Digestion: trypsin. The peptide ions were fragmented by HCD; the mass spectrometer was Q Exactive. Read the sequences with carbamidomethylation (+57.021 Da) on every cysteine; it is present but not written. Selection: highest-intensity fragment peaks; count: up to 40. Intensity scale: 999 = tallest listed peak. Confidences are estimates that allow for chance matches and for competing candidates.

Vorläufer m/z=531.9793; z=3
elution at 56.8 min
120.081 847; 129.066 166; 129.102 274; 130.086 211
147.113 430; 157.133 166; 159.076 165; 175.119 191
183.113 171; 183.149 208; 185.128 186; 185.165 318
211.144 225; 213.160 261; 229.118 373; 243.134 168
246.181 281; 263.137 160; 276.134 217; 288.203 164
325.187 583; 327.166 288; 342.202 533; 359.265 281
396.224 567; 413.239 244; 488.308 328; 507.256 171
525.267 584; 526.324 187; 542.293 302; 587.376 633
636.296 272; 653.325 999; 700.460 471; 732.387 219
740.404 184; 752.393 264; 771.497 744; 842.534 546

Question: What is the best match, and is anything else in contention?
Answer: PLNAEQVAALVELVK (near certain)

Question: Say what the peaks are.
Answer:
y1: 147.113
y2: 246.181
y3: 359.265
y4: 488.308
y5: 587.376
y6: 700.460
y7: 771.497
y8: 842.534
b2: 211.144
b3: 325.187
b4: 396.224
b5: 525.267
b6: 653.325
b7: 752.393
y1-H2O: 129.102
y1-NH3: 130.086
y10-H2O++: 526.324
b5-H2O: 507.256
b6-NH3: 636.296
a2: 183.149
internal AL-CO: 157.133
internal AL: 185.128
internal LV-CO: 185.165
internal LV: 213.160
internal VE: 229.118
internal EL: 243.134
internal LVE: 342.202
internal ALVE: 413.239

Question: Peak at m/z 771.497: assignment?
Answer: That's y7 at m/z 771.497, in other words the last 7 residues (ALVELVK), charge 1+.

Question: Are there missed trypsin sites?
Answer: None.

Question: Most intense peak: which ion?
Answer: The ion at m/z 653.325 is b6, corresponding to the first 6 residues (PLNAEQ), charge 1+.